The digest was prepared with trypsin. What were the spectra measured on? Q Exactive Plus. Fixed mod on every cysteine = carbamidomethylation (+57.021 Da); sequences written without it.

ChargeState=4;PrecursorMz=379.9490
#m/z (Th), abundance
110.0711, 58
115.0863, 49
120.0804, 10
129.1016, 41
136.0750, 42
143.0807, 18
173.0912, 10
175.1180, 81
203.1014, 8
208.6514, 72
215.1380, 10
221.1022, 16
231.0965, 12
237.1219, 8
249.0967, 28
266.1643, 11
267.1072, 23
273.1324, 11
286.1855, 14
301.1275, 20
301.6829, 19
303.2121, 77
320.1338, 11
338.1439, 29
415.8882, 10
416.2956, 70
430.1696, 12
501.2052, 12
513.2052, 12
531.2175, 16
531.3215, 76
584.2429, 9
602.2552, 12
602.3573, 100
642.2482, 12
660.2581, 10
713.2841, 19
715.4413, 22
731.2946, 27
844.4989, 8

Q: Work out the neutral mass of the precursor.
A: 1515.767 Da = 4 × (m/z − 1.00728).

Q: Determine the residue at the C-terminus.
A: Arginine, symbol R.

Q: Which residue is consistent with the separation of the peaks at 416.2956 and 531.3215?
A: Delta = 115.0259; match: aspartate (D) (residue mass 115.0269).

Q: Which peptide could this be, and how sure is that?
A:
#1 AAEHYTEIADIKR, 99%

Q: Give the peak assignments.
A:
110.0711: imm(H)
115.0863: a2
136.0750: imm(Y)
143.0807: b2
175.1180: y1
203.1014: internal TE-CO
208.6514: y3^2
231.0965: internal TE
249.0967: internal EH-H2O
266.1643: y4^2
267.1072: internal EH
273.1324: internal HY-CO
286.1855: y2-NH3
301.1275: internal HY
301.6829: y5^2
303.2121: y2
320.1338: internal AEH-H2O
338.1439: internal AEH
415.8882: y10^3
416.2956: y3
430.1696: internal EHY
501.2052: internal AEHY
531.2175: internal EHYT
531.3215: y4
602.3573: y5
715.4413: y6

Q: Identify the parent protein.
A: Clathrin heavy chain (CHC, B7G4Y3), residues 614 to 626.

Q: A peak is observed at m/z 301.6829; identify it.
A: The ion observed at m/z 301.6829 is y5^2. It represents the last 5 residues (ADIKR), charge 2+.

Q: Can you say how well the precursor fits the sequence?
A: The calculated m/z is 379.9493, so the error is -0.8 ppm.